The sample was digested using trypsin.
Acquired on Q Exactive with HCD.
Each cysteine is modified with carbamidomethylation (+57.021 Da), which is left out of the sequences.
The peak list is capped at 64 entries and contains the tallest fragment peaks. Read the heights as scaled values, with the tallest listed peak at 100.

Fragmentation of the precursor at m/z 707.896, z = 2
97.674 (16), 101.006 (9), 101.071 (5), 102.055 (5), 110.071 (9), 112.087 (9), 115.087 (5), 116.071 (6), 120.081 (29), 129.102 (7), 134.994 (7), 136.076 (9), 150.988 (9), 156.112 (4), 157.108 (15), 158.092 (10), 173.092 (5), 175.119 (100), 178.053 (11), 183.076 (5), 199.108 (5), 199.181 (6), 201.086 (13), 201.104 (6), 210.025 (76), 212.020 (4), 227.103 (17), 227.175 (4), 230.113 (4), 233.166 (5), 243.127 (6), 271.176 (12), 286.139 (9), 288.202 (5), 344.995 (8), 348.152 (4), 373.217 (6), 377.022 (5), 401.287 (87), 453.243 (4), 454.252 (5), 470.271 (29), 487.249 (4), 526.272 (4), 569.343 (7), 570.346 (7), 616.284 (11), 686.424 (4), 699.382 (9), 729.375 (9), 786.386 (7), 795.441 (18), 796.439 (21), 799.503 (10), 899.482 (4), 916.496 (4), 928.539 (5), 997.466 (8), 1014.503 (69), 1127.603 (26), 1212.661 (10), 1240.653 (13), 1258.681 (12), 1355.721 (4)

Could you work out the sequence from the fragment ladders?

With m/z 707.896 and charge 2+, the precursor has a neutral mass of 1413.777 Da.

We read the y series from the C-terminus, starting from water plus a proton (19.018):
y1 175.119: +156.101 = R
y2 288.202: +113.083 = L/I
y3 401.287: +113.085 = L/I
y(n) 686.424: +285.137 = a gap, perhaps E + R, or V + W
y(n) 799.503: +113.079 = L/I
y(n) 928.539: +129.036 = E
y(n) 1258.681: +330.142 = a stretch of undetermined residues
The gap from the last y ion to the whole peptide (MH+) is 156.10, which corresponds to R

Beginning at a proton (1.007), read the b ions from the N-terminus:
b(n) 487.249: +486.242 = a stretch of undetermined residues
b(n) 616.284: +129.035 = E
b(n) 729.375: +113.091 = L/I
b(n) 786.386: +57.011 = G
b(n) 899.482: +113.096 = L/I
b(n) 1014.503: +115.021 = D
b(n) 1127.603: +113.100 = L/I
Mass difference, last b ion to MH+ minus H2O: 269.17 = a gap, perhaps L/I + R

Combined: R[gap 330.142]ELGLDLLR. These steps give only the mass of each gap. Leu and Ile weigh the same, so both are written L.

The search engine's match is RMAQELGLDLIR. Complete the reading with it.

MAQ weighs 330.136, for the gap of 330.142.
Calculated mass 1413.776 Da; observed 1413.777 Da.

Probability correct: 99%
Peak identities: {"y1+": 175.119, "y3+": 401.287, "b9+": 1014.503, "b10+": 1127.603, "y1-H2O+": 157.108, "b11+": 1240.653, "y2-NH3+": 271.176, "y11+": 1258.681, "b5+": 616.284, "y1-NH3+": 158.092, "y7+": 799.503, "precursor-NH3++": 699.382, "GLD internal": 286.139, "imm(R-NH3)": 112.087, "b6+": 729.375, "b9-NH3+": 997.466, "b7+": 786.386, "LI-CO internal": 199.181, "y8+": 928.539, "imm(Q)": 101.071, "y2+": 288.202, "imm(E)": 102.055, "y6+": 686.424, "b8+": 899.482, "b4+": 487.249, "LI internal": 227.175}
Likely interfering peptide: EAFLTQMNASETPEVPPTR/3 at m/z 706.68, with b2+ 201.086, b3+ 348.152, y3+ 373.217, y4+ 470.271, y5+ 569.343, y7+ 795.441